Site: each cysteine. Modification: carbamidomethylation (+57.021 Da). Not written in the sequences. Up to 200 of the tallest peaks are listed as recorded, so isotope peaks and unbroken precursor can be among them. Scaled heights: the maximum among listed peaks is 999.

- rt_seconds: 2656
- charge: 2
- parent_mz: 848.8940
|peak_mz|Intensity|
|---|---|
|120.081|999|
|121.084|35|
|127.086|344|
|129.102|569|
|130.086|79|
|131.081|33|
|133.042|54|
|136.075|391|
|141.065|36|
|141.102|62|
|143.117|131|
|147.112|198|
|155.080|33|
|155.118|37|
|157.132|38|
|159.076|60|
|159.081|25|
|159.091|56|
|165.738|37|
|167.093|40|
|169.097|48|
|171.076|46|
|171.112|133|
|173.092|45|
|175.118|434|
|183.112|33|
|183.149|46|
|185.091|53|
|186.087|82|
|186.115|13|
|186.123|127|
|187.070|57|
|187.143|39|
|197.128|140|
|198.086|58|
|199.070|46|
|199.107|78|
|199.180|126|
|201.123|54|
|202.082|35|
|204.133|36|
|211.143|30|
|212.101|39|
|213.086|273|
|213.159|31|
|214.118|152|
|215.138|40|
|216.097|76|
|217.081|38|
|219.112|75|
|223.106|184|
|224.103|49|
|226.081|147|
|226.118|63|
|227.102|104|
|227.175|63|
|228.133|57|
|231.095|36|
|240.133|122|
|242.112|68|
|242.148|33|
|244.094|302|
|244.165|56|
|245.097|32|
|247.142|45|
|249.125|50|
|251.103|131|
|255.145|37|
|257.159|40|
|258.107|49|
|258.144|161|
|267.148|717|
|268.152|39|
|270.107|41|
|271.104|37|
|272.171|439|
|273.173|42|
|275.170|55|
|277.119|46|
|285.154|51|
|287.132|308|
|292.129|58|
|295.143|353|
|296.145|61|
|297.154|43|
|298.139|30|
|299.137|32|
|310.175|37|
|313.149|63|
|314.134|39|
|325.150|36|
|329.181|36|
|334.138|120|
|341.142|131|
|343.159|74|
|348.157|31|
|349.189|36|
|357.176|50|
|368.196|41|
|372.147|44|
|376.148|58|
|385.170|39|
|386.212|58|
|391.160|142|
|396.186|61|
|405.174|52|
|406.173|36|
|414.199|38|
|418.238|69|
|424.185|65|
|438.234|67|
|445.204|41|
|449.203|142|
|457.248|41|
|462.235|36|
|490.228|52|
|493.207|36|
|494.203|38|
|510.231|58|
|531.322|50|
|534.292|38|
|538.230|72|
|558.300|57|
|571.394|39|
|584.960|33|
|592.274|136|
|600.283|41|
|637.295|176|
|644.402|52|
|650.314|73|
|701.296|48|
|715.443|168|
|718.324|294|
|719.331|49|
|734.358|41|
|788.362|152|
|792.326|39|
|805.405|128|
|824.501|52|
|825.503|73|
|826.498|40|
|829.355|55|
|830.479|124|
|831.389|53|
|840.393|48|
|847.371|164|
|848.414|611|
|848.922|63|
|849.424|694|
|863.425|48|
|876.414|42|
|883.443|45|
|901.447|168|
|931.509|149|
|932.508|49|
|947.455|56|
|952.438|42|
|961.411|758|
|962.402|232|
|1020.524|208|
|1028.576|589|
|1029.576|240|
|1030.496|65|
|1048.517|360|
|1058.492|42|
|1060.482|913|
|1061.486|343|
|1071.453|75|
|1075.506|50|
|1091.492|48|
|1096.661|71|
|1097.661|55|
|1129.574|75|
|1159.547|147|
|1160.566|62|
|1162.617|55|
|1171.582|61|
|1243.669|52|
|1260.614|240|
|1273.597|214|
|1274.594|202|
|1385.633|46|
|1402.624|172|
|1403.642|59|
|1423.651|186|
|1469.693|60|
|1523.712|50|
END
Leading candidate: FFENVVNECTANPR (confident, 99%)
Molecular formula: C73H109N21O24S; Theoretical neutral mass: 1695.7675 Da; Matched intensity: 35%; Cleavages seen: 11 of 13; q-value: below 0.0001; Protein match: Pyrophosphate--fructose 6-phosphate 1-phosphotransferase (PHATRDRAFT_55126, B7GCG9); Precursor neutral mass: 1695.773 Da
Identified fragments: y1 (175.118), y2 (272.171), y3 (386.212), y4 (457.248), y5 (558.300), y6 (718.324), y8 (961.411), y9 (1060.482), y10 (1159.547), y11 (1273.597), y12 (1402.624), b2 (295.143), b3 (424.185), b4 (538.230), b5 (637.295), y2-NH3 (255.145), y6-NH3 (701.296), y7-H2O (829.355), a2 (267.148), a3 (396.186), a4 (510.231), internal TAN (287.132), internal ENV-H2O (325.150), internal ENV (343.159), internal FEN (391.160), internal FENV (490.228), imm. F (120.081), imm. C(cam) (133.042), imm. F M+1 (121.084), a2 M+1 (268.152), y2 M+1 (273.173), b2 M+1 (296.145), y6 M+1 (719.331), y9 M+1 (1061.486), y11 M+1 (1274.594)

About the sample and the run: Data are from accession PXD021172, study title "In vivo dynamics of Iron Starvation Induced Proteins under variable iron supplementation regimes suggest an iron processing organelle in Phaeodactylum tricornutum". This sample is of Phaeodactylum tricornutum origin. Recorded for this sample: material: cells. The protein sample was treated with trypsin for digestion. Instrument = Q Exactive Plus.